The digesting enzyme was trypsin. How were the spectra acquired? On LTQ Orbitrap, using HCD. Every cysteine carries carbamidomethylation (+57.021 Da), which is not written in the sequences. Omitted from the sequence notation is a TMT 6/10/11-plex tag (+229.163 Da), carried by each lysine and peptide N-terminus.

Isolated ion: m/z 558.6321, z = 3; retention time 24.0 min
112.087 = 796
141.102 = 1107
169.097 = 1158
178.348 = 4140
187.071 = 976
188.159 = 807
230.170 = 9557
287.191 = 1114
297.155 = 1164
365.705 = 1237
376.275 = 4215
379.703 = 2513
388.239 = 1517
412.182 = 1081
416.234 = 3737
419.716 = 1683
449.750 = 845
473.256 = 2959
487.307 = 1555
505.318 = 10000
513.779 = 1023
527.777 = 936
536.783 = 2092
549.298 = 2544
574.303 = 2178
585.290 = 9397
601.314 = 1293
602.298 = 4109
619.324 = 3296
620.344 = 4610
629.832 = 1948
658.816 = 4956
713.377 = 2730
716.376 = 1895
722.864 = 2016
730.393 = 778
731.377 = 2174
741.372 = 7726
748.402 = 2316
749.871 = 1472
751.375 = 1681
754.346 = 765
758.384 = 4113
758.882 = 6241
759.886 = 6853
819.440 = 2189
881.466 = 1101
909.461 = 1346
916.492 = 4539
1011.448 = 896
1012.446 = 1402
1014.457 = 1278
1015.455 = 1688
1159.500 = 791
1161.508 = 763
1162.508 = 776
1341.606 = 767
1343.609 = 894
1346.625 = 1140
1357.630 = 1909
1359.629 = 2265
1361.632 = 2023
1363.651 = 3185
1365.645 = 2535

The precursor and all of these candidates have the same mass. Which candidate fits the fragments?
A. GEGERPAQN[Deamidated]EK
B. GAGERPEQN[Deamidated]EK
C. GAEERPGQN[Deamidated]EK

(A)
Ion matches (b and y): 14 for A, 7 for B and 7 for C.

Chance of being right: 0.99
Fragment ions:
y1	376.275
y2	505.318
y3	620.344
y4	748.402
y5	819.440
y6	916.492
y9^2	629.832
b1	287.191
b2	416.234
b3	473.256
b4	602.298
b5^2	379.703
b8^2	527.777
b9^2	585.290
y2-18	487.307
y4-18	730.393
y4-17	731.377
b5-17	741.372
b6-17^2	419.716
b7-17	909.461
a2	388.239
a4	574.303
int. PA-28	141.102
int. PA	169.097
int. EG	187.071
int. PAQ	297.155
int. PAQN[Deamidated]	412.182
Imm-R-17	112.087
whole tag	230.170